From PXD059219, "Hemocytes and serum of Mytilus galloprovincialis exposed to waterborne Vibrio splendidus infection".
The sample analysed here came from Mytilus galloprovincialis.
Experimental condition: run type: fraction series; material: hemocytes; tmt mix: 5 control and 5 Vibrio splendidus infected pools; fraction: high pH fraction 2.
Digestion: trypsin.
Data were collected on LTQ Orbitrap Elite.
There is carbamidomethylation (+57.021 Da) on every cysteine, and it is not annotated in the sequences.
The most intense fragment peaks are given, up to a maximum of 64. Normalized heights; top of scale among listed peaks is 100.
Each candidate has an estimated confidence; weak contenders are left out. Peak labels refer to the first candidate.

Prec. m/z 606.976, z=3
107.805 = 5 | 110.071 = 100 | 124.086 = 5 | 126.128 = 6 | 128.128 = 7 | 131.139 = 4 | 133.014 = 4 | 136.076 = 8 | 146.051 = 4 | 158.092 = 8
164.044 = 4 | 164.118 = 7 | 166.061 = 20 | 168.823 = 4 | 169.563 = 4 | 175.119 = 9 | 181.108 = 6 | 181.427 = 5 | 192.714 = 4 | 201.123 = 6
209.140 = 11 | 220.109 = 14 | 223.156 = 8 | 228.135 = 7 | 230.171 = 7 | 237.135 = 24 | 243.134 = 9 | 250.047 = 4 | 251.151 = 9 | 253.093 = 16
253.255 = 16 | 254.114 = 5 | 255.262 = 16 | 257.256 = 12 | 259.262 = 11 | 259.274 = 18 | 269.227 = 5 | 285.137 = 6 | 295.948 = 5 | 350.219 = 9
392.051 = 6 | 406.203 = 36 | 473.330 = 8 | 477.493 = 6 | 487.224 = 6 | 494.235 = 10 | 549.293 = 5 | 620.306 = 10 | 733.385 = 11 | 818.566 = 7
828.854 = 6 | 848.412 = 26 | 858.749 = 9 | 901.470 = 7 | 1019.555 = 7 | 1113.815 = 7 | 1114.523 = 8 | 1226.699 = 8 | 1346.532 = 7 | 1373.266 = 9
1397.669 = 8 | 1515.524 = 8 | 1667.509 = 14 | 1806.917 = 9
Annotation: [(175.119, "y1"), (406.203, "y4"), (620.306, "y6"), (733.385, "y7"), (848.412, "y8"), (237.135, "b2"), (350.219, "b3"), (158.092, "y1-17"), (209.140, "a2"), (494.235, "HLEN internal"), (110.071, "imm H")]
Rank 1: VHLENLGAHDIVDGSSR
Posterior probability: 0.90
PTMs: none; Monoisotopic mass: 1817.9020 Da; Matched intensity: 38%; Bonds covered: 7 of 16; Precursor neutral mass: 1817.906 Da